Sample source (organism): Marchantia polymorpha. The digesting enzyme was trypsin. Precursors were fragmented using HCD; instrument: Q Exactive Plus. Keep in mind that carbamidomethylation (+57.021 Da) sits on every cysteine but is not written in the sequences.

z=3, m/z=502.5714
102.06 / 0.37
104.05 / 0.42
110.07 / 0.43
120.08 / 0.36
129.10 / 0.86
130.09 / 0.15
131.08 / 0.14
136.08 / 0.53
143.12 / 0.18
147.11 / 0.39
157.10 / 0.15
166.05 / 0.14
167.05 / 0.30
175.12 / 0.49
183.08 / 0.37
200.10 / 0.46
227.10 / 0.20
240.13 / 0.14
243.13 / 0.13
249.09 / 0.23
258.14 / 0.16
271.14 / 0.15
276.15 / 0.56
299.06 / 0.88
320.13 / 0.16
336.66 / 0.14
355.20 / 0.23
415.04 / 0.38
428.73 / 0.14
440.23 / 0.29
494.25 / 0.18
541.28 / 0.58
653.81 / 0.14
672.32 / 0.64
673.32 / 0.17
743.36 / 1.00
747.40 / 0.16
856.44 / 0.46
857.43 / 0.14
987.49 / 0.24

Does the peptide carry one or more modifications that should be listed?
Yes. Modification entry: oxidation on M3.

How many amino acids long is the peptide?
13 amino acid residues.

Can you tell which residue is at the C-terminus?
Arginine, symbol R.

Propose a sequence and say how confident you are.
#1 AQM(ox)TAMLAMTQHR, probability 98%

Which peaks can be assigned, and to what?
mz,ion
104.05,M immonium
110.07,H immonium
175.12,y1
183.08,b2-NH3
200.10,b2
249.09,internal M(ox)T
271.14,y4++
320.13,internal M(ox)TA
336.66,y5++
428.73,y7++
440.23,y3
494.25,y8++
541.28,y4
653.81,y11++
672.32,y5
743.36,y6
856.44,y7
987.49,y8